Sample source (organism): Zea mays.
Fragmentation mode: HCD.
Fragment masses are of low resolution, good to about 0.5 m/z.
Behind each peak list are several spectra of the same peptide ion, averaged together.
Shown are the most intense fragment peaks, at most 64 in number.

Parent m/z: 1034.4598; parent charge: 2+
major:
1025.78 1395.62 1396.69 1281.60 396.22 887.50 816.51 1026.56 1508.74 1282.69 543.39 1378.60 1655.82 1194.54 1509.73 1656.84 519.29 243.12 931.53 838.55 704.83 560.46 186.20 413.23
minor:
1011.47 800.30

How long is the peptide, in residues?
17 residues long.

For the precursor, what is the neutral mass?
Multiplying (m/z − 1.00728) by 2 gives a neutral mass of 2066.905 Da.

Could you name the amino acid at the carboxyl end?
Residue: arginine (R).

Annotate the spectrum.
519.29,y4
816.51,y6
887.50,y7
1194.54,y9
1281.60,y10
1395.62,y11
1508.74,y12
1655.82,y13
243.12,b2
413.23,b4
560.46,b5
1378.60,y11-NH3
396.22,b4-NH3
543.39,b5-NH3
1025.78,precursor-H2O²⁺
1282.69,y10 isotope
1396.69,y11 isotope
1509.73,y12 isotope
1656.84,y13 isotope

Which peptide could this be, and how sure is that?
QNGLFINSC[+57.0215]FAHC[+57.0215]QSER (prob. 99%)

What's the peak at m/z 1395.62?
Peak m/z 1395.62 -> y11: the last 11 residues (NSCFAHCQSER), charge 1+.

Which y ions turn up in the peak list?
y4, y6, y7, y9, y10, y11, y12 and y13.

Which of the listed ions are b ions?
b2, b4 and b5.